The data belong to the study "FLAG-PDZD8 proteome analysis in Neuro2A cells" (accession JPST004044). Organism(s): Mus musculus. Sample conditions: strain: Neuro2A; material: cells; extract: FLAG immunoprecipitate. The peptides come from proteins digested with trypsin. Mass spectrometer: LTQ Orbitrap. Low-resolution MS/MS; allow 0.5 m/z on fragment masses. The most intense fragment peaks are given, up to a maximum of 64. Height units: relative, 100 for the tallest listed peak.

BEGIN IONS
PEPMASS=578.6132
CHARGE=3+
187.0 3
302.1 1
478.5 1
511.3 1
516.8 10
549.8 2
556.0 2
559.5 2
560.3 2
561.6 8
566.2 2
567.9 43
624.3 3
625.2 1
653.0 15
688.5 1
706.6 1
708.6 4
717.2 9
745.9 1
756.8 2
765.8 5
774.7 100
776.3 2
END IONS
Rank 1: SVDQGED(+57.02)VAAGKQSSAK
Posterior probability: 20%
Alternatives: SVDQGE(+57.02)DVAAGKQSSAK (prob. 10%); anything else (prob. 70%)
Positional isomers that this scan does not fully resolve.
Observed mass: 1732.818 Da
Marked peaks for the first candidate:
ion	m/z
y15(2+)	774.7
y13(2+)	653.0
y15(3+)	516.8
y14(2+)	717.2
y12(2+)	624.3
b2	187.0
y8	776.3